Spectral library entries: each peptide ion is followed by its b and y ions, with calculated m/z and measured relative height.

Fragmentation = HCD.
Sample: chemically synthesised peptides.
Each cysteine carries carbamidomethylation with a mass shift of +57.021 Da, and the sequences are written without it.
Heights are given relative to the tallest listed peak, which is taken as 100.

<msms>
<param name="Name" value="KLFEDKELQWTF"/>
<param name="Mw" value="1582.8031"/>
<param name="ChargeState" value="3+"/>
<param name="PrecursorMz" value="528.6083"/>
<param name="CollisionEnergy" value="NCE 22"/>
<data>
<p mz="166.086" intensity="83" ion="y1"/>
<p mz="242.186" intensity="3" ion="b2"/>
<p mz="267.134" intensity="34" ion="y2"/>
<p mz="389.255" intensity="4" ion="b3"/>
<p mz="445.735" intensity="1" ion="b7^2"/>
<p mz="453.213" intensity="7" ion="y3"/>
<p mz="502.277" intensity="10" ion="b8^2"/>
<p mz="518.297" intensity="6" ion="b4"/>
<p mz="566.306" intensity="27" ion="b9^2"/>
<p mz="581.272" intensity="3" ion="y4"/>
<p mz="633.324" intensity="7" ion="b5"/>
<p mz="659.346" intensity="61" ion="b10^2"/>
<p mz="709.869" intensity="100" ion="b11^2"/>
<p mz="761.419" intensity="1" ion="b6"/>
<p mz="890.462" intensity="4" ion="b7"/>
<p mz="1003.546" intensity="2" ion="b8"/>
<p mz="1131.604" intensity="2" ion="b9"/>
</data>
</msms>

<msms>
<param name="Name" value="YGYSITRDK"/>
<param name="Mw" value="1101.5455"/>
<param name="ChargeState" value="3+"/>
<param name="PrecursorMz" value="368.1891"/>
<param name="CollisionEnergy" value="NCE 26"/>
<data>
<p mz="147.113" intensity="7" ion="y1"/>
<p mz="221.092" intensity="29" ion="b2"/>
<p mz="260.148" intensity="2" ion="y4^2"/>
<p mz="262.140" intensity="2" ion="y2"/>
<p mz="316.690" intensity="8" ion="y5^2"/>
<p mz="360.206" intensity="50" ion="y6^2"/>
<p mz="384.155" intensity="1" ion="b3"/>
<p mz="418.241" intensity="7" ion="y3"/>
<p mz="441.738" intensity="26" ion="y7^2"/>
<p mz="470.248" intensity="87" ion="y8^2"/>
<p mz="471.187" intensity="1" ion="b4"/>
<p mz="519.289" intensity="61" ion="y4"/>
<p mz="632.373" intensity="35" ion="y5"/>
<p mz="719.405" intensity="100" ion="y6"/>
</data>
</msms>

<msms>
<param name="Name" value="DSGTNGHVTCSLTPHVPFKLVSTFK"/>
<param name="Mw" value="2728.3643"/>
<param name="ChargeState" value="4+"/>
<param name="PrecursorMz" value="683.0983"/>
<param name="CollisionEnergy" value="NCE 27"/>
<data>
<p mz="147.113" intensity="22" ion="y1"/>
<p mz="203.066" intensity="31" ion="b2"/>
<p mz="361.135" intensity="9" ion="b4"/>
<p mz="467.275" intensity="19" ion="y12^3"/>
<p mz="482.261" intensity="7" ion="y4"/>
<p mz="500.957" intensity="9" ion="y13^3"/>
<p mz="533.818" intensity="15" ion="y9^2"/>
<p mz="621.006" intensity="7" ion="y16^3"/>
<p mz="665.788" intensity="14" ion="b13^2"/>
<p mz="700.408" intensity="61" ion="y12^2"/>
<p mz="733.398" intensity="9" ion="y19^3"/>
<p mz="750.932" intensity="27" ion="y13^2"/>
<p mz="752.405" intensity="10" ion="y20^3"/>
<p mz="790.419" intensity="24" ion="y21^3"/>
<p mz="807.474" intensity="14" ion="y14^2"/>
<p mz="824.102" intensity="19" ion="y22^3"/>
<p mz="843.109" intensity="100" ion="y23^3"/>
<p mz="850.990" intensity="15" ion="y15^2"/>
<p mz="931.006" intensity="13" ion="y16^2"/>
<p mz="981.529" intensity="7" ion="y17^2"/>
<p mz="1066.630" intensity="42" ion="y9"/>
<p mz="1218.602" intensity="6" ion="b23^2"/>
<p mz="1330.569" intensity="8" ion="b13"/>
</data>
</msms>

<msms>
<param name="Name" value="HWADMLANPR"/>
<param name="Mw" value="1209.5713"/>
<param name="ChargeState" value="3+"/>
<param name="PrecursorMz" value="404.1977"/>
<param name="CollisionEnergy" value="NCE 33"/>
<data>
<p mz="136.589" intensity="1" ion="y2^2"/>
<p mz="175.119" intensity="21" ion="y1"/>
<p mz="272.172" intensity="30" ion="y2"/>
<p mz="324.146" intensity="31" ion="b2"/>
<p mz="386.215" intensity="27" ion="y3"/>
<p mz="395.183" intensity="6" ion="b3"/>
<p mz="457.252" intensity="100" ion="y4"/>
<p mz="510.210" intensity="55" ion="b4"/>
<p mz="570.336" intensity="21" ion="y5"/>
<p mz="641.250" intensity="28" ion="b5"/>
<p mz="701.376" intensity="1" ion="y6"/>
<p mz="754.334" intensity="4" ion="b6"/>
<p mz="825.371" intensity="1" ion="b7"/>
</data>
</msms>

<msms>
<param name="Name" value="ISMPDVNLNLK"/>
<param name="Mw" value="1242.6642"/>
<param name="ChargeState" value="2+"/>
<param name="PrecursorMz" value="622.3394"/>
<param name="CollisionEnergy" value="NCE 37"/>
<data>
<p mz="147.113" intensity="17" ion="y1"/>
<p mz="201.123" intensity="65" ion="b2"/>
<p mz="260.197" intensity="15" ion="y2"/>
<p mz="332.164" intensity="1" ion="b3"/>
<p mz="374.240" intensity="43" ion="y3"/>
<p mz="429.217" intensity="1" ion="b4"/>
<p mz="456.761" intensity="65" ion="y8^2"/>
<p mz="487.324" intensity="30" ion="y4"/>
<p mz="601.367" intensity="40" ion="y5"/>
<p mz="700.435" intensity="47" ion="y6"/>
<p mz="757.355" intensity="2" ion="b7"/>
<p mz="815.462" intensity="48" ion="y7"/>
<p mz="912.515" intensity="100" ion="y8"/>
<p mz="984.482" intensity="1" ion="b9"/>
<p mz="1043.555" intensity="7" ion="y9"/>
<p mz="1130.587" intensity="10" ion="y10"/>
</data>
</msms>

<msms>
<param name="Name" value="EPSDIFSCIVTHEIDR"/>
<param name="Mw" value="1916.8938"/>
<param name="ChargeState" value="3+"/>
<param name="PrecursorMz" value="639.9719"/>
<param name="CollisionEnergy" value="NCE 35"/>
<data>
<p mz="175.119" intensity="46" ion="y1"/>
<p mz="227.103" intensity="3" ion="b2"/>
<p mz="290.146" intensity="9" ion="y2"/>
<p mz="335.169" intensity="16" ion="y5^2"/>
<p mz="385.693" intensity="15" ion="y6^2"/>
<p mz="403.230" intensity="21" ion="y3"/>
<p mz="429.162" intensity="1" ion="b4"/>
<p mz="435.227" intensity="15" ion="y7^2"/>
<p mz="491.769" intensity="13" ion="y8^2"/>
<p mz="532.273" intensity="32" ion="y4"/>
<p mz="542.246" intensity="2" ion="b5"/>
<p mz="571.785" intensity="33" ion="y9^2"/>
<p mz="615.301" intensity="80" ion="y10^2"/>
<p mz="669.331" intensity="51" ion="y5"/>
<p mz="688.835" intensity="88" ion="y11^2"/>
<p mz="693.822" intensity="3" ion="b12^2"/>
<p mz="745.377" intensity="16" ion="y12^2"/>
<p mz="758.343" intensity="1" ion="b13^2"/>
<p mz="770.379" intensity="100" ion="y6"/>
<p mz="802.891" intensity="6" ion="y13^2"/>
<p mz="846.406" intensity="12" ion="y14^2"/>
<p mz="869.448" intensity="84" ion="y7"/>
<p mz="936.377" intensity="1" ion="b8"/>
<p mz="982.532" intensity="30" ion="y8"/>
<p mz="1142.562" intensity="15" ion="y9"/>
<p mz="1229.594" intensity="19" ion="y10"/>
<p mz="1376.663" intensity="6" ion="y11"/>
</data>
</msms>